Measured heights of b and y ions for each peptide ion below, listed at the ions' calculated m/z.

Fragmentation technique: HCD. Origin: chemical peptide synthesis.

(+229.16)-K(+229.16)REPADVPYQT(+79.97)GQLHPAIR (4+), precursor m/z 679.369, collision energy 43
175.119/0.26 [y1]
288.203/0.04 [y2]
297.180/0.03 [y5^2]
359.240/0.03 [y3]
372.268/0.04 [b2^2]
385.901/0.29 [b6^3]
418.924/0.06 [b7^3]
436.790/0.04 [b3^2]
451.275/0.08 [b8^3]
456.293/0.52 [y4]
520.834/0.03 [b5^2]
578.348/1.00 [b6^2]
587.428/0.01 [b1]
593.352/0.13 [y5]
627.882/0.16 [b7^2]
676.409/0.10 [b8^2]
706.436/0.08 [y6]
757.940/0.07 [b9^2]
821.969/0.03 [b10^2]
891.516/0.04 [y8]
1155.689/0.05 [b6]
1254.757/0.02 [b7]

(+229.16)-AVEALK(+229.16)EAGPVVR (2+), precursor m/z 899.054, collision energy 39
175.119/0.63 [y1]
274.187/0.08 [y2]
301.207/1.00 [b1]
400.276/0.44 [b2]
470.309/0.12 [y4]
527.330/0.26 [y5]
529.318/0.63 [b3]
535.852/0.09 [b6^2]
542.837/0.04 [y8^2]
598.367/0.78 [y6]
599.379/0.18 [y9^2]
600.355/0.59 [b4]
634.898/0.17 [y10^2]
635.892/0.15 [b8^2]
664.403/0.35 [b9^2]
699.419/0.07 [y11^2]
712.929/0.07 [b10^2]
713.440/0.31 [b5]
727.410/0.18 [y7]
748.954/0.15 [y12^2]
762.464/0.30 [b11^2]
811.998/0.21 [b12^2]
1070.697/0.13 [b6]
1084.668/0.16 [y8]
1197.752/0.09 [y9]
1199.740/0.13 [b7]
1268.789/0.20 [y10]
1270.777/0.06 [b8]
1397.831/0.12 [y11]
1496.900/0.12 [y12]
1622.988/0.08 [b12]

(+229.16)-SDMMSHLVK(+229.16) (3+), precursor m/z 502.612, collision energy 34
317.202/0.02 [b1]
363.247/0.16 [y4^2]
376.276/0.46 [y1]
406.763/0.05 [y5^2]
432.229/0.17 [b2]
459.704/0.47 [b6^2]
475.344/1.00 [y2]
516.246/0.14 [b7^2]
537.804/0.02 [y7^2]
563.270/0.17 [b3]
565.780/0.03 [b8^2]
588.428/0.59 [y3]
694.310/0.23 [b4]
725.487/0.04 [y4]
781.342/0.56 [b5]
812.519/0.03 [y5]
918.401/0.05 [b6]

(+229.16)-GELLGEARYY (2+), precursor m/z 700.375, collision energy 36
182.081/0.09 [y1]
287.192/0.10 [b1]
345.145/0.20 [y2]
416.234/0.52 [b2]
501.246/0.05 [y3]
528.306/0.56 [b8^2]
529.318/0.57 [b3]
572.283/0.76 [y4]
609.838/0.12 [b9^2]
642.402/0.58 [b4]
699.424/0.54 [b5]
701.325/0.04 [y5]
758.347/0.23 [y6]
828.466/1.00 [b6]
871.431/0.22 [y7]
899.504/0.27 [b7]
984.515/0.33 [y8]
1113.557/0.08 [y9]

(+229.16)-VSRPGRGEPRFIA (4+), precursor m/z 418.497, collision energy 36
203.139/0.09 [y2]
286.690/0.57 [b3^2]
294.854/0.23 [b6^3]
313.861/0.06 [b7^3]
329.239/0.43 [b1]
356.875/0.68 [b8^3]
389.226/0.53 [b9^3]
416.271/0.23 [b2]
441.260/0.21 [b10^3]
448.249/0.11 [y12^3]
490.283/0.26 [b11^3]
501.778/0.09 [y9^2]
550.304/1.00 [y10^2]
583.336/0.21 [b9^2]
603.361/0.81 [y5]
789.425/0.09 [y7]

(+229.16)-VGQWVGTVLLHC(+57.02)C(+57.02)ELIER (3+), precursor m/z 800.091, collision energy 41
175.119/0.37 [y1]
304.162/0.11 [y2]
329.239/0.12 [b1]
386.260/0.10 [b2]
417.246/0.08 [y3]
514.319/0.84 [b3]
530.330/0.20 [y4]
558.750/0.20 [y8^2]
659.372/0.13 [y5]
700.398/1.00 [b4]
799.466/0.41 [b5]
819.403/0.33 [y6]
856.488/0.34 [b6]
957.536/0.45 [b7]
979.434/0.67 [y7]
1056.604/0.28 [b8]
1116.492/0.44 [y8]
1169.688/0.16 [b9]
1229.577/0.20 [y9]
1342.661/0.07 [y10]

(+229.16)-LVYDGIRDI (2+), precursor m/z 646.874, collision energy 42
132.102/0.04 [y1]
247.129/0.05 [y2]
343.254/0.66 [b1]
403.230/0.06 [y3]
426.217/0.03 [y7^2]
442.323/0.45 [b2]
516.314/0.02 [y4]
523.813/0.06 [b7^2]
573.336/1.00 [y5]
581.327/0.05 [b8^2]
605.386/0.14 [b3]
688.362/0.04 [y6]
720.413/0.47 [b4]
777.434/0.38 [b5]
851.426/0.06 [y7]
890.518/0.06 [b6]
950.494/0.11 [y8]

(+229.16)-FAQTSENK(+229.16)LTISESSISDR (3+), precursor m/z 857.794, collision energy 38
175.119/1.00 [y1]
290.146/0.05 [y2]
377.178/0.08 [y3]
377.239/0.39 [b1]
448.276/0.24 [b2]
490.262/0.03 [y4]
576.334/0.24 [b3]
664.326/0.21 [y6]
677.382/0.11 [b4]
682.882/0.32 [b8^2]
739.424/0.24 [b9^2]
764.414/0.05 [b5]
782.941/0.05 [y12^2]
789.948/0.29 [b10^2]
793.369/0.05 [y7]
839.962/0.16 [y13^2]
846.490/0.16 [b11^2]
880.401/0.24 [y8]
890.006/0.05 [b12^2]
893.457/0.11 [b6]
948.000/0.05 [y15^2]
954.528/0.11 [b13^2]
993.485/0.11 [y9]
998.044/0.05 [b14^2]
998.523/0.11 [y16^2]
1007.500/0.05 [b7]
1041.560/0.08 [b15^2]
1062.553/0.05 [y17^2]
1094.532/0.21 [y10]
1098.071/0.13 [y18^2]
1199.131/0.21 [b18^2]
1207.616/0.53 [y11]

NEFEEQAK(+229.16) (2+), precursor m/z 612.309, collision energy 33
244.093/0.76 [b2]
352.711/0.03 [y4^2]
376.276/0.72 [y1]
391.161/0.51 [b3]
447.313/1.00 [y2]
490.766/0.05 [y6^2]
520.204/0.11 [b4]
575.371/0.70 [y3]
649.246/0.05 [b5]
704.414/0.69 [y4]
777.305/0.02 [b6]
833.457/0.52 [y5]
848.342/0.01 [b7]
980.525/0.30 [y6]

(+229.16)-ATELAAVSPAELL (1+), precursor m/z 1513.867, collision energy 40
301.207/0.25 [b1]
402.255/0.23 [b2]
531.298/1.00 [b3]
644.382/0.76 [b4]
715.419/0.83 [b5]
786.456/0.37 [b6]
885.524/0.05 [b7]
972.556/0.02 [b8]

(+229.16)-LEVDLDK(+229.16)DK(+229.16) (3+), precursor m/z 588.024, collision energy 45
343.254/0.49 [b1]
376.276/1.00 [y1]
424.784/0.38 [y3^2]
472.297/0.86 [b2]
482.297/0.05 [y4^2]
491.303/0.33 [y2]
538.839/0.19 [y5^2]
571.365/0.19 [b3]
596.353/0.04 [y6^2]
636.384/0.01 [b7^2]
645.887/0.04 [y7^2]
686.392/0.91 [b4]
693.898/0.07 [b8^2]
710.408/0.06 [y8^2]
799.476/0.10 [b5]
848.561/0.06 [y3]
914.503/0.41 [b6]
963.588/0.05 [y4]
1076.672/0.03 [y5]
1191.698/0.05 [y6]
1290.767/0.02 [y7]

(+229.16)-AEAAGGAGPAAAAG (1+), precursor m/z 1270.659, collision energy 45
147.076/0.02 [y2]
301.207/0.51 [b1]
430.250/1.00 [b2]
501.287/0.46 [b3]
572.324/0.21 [b4]
629.346/0.23 [b5]
686.367/0.25 [b6]
757.404/0.09 [b7]
814.426/0.09 [b8]